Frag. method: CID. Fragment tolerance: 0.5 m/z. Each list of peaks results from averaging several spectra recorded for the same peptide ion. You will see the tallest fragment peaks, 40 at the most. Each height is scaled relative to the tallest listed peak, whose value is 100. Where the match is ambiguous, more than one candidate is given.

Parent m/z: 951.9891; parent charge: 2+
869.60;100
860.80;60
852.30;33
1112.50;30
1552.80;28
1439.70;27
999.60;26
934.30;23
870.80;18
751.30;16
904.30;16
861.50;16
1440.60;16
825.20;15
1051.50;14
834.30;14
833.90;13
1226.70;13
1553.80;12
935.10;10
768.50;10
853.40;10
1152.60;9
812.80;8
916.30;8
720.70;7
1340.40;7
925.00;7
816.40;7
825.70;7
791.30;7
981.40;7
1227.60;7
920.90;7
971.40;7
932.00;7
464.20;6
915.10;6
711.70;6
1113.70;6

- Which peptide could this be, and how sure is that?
  GLAGTHDVTFLNNVLNAF, probability 99%

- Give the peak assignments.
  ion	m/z
y4	464.20
b8	751.30
y7	791.30
b16(2+)	833.90
b9-H2O	834.30
b9	852.30
b9+i	853.40
b17(2+)	869.60
y8	904.30
a10	971.40
b10-H2O	981.40
b10	999.60
y9	1051.50
b11	1112.50
b11+i	1113.70
y10	1152.60
b12	1226.70
b12+i	1227.60
b14	1439.70
b14+i	1440.60
b15	1552.80
b15+i	1553.80